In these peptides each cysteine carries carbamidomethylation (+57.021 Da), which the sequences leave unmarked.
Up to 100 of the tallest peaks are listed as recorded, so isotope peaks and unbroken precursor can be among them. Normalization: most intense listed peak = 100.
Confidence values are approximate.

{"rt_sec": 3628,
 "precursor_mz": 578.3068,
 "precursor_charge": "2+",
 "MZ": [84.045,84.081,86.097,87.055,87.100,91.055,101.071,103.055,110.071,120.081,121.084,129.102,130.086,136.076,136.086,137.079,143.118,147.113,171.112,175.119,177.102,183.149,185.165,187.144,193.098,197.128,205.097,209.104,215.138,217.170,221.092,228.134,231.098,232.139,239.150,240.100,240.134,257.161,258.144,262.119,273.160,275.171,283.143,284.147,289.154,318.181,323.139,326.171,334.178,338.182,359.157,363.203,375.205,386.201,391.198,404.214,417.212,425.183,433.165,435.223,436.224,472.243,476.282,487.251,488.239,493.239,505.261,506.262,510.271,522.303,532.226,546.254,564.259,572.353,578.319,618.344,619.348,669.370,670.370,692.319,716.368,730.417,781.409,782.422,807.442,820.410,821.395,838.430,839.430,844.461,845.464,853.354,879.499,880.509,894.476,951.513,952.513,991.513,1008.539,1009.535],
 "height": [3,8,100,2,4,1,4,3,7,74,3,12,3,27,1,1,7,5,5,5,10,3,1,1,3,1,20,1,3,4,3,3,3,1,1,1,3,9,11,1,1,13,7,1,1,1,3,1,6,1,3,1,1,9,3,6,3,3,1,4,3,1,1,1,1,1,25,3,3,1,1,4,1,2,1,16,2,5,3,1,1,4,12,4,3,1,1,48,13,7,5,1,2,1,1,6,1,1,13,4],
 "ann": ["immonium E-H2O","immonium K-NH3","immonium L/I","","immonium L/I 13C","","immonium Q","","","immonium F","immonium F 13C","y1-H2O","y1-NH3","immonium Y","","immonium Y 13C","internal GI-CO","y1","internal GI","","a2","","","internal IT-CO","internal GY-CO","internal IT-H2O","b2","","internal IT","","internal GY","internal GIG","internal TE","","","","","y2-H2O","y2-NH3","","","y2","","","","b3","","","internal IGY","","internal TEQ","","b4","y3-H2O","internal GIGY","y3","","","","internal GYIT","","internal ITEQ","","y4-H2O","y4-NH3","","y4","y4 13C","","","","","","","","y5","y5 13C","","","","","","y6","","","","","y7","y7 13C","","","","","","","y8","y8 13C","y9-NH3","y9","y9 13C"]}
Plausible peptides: {"FGIGYITEQK": 0.99}
Modified residues: none | Monoisotopic mass: 1154.5972 Da | Precursor error: +1.6 ppm | Share of listed intensity explained: 81% | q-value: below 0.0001

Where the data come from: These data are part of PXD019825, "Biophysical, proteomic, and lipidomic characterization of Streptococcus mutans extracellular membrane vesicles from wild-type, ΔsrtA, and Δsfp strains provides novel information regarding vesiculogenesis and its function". The analysed material came from Streptococcus mutans serotype C. Sample conditions: material: cytoplasmic membrane; medium: Terleckyj defined medium; genotype: srtA deletion. The proteins were cleaved with trypsin. Note that the instrument was Q Exactive HF.